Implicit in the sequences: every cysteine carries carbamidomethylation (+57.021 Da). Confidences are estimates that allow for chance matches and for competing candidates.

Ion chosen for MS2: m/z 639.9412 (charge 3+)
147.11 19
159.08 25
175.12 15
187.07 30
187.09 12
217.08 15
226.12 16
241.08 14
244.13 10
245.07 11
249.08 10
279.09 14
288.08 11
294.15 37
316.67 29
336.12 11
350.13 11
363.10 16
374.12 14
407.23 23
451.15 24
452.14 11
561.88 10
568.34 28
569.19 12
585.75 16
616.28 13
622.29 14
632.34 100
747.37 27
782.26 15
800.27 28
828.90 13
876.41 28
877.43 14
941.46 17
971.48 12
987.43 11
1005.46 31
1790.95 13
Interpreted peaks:
y1+ +K: 147.11
y2+ +M(ox): 294.15
y3+ +I: 407.23
y5+ +PQ: 632.34
y5++: 316.67
y6+ +D: 747.37
y7+ +E: 876.41
y8+ +E: 1005.46
b2+ +GE: 187.07
b3+ +Y: 350.13
b7+: 800.27
y5-CH4SO+: 568.34
y8-H2O+: 987.43
b7-H2O+: 782.26
a2+: 159.08
internal-ED-CO: 217.08
internal-PQ: 226.12
internal-ED: 245.07
internal-YD: 279.09
internal-DGD: 288.08
internal-YDG: 336.12
internal-EED: 374.12
internal-YDGD: 451.15
Candidate: GEYDGDYIEEDPQIM(ox)K (99%)
Precursor error: +1.7 ppm
Backbone bonds with an ion: 10 of 15
Stretches of unproven order: G1-E2, D4-Y7, P12-Q13

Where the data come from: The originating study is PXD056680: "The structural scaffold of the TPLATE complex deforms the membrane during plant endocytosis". The sample was obtained from Arabidopsis thaliana. The peptides come from proteins digested with trypsin.